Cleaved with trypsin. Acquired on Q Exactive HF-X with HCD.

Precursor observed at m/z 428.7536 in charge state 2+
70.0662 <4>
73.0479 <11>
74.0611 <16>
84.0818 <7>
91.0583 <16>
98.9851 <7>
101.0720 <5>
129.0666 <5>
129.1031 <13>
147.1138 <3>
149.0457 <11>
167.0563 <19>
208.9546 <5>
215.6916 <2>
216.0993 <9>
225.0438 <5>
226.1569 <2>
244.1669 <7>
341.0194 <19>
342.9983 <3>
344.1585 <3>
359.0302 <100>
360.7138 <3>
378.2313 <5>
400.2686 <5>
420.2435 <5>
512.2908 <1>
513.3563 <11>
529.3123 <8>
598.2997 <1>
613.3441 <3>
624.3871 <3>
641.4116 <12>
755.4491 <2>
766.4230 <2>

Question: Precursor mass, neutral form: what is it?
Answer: 855.493 Da, found by subtracting 1.00728 from the m/z and multiplying the difference by 2.

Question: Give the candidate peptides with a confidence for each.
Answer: {"TNQLRPK": 0.99}

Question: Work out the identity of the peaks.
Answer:
y1 147.1138
y2 244.1669
y3 400.2686
y4 513.3563
y5 641.4116
y6 755.4491
y6(2+) 378.2313
b2 216.0993
b3 344.1585
b5 613.3441
y1-18 129.1031
y2-18 226.1569
y5-17 624.3871
a1 74.0611
p-17(2+) 420.2435
P immonium 70.0662
K-17 immonium 84.0818
Q immonium 101.0720

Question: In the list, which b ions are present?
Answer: b2, b3 and b5.